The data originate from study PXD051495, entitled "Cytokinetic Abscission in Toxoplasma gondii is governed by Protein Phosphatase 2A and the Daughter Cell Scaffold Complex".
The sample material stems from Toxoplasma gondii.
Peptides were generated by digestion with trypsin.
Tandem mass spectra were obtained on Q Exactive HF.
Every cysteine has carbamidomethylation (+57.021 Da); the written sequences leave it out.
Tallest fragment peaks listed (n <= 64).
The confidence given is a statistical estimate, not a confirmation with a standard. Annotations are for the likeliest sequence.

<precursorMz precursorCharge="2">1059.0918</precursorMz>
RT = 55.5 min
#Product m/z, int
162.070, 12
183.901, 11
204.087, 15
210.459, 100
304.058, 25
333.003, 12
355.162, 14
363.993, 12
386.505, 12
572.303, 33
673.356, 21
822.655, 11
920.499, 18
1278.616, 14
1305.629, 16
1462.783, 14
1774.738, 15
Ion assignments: y5 at 572.30, y6 at 673.36, y14 at 1462.78, b9 at 920.50, int(PEQ) at 355.16
Candidate sequences:
#1 AAALQTVHQLGAVALTPEQAK (prob. 60%)
#2 something unlisted (prob. 40%)
Precursor neutral mass: 2116.169 Da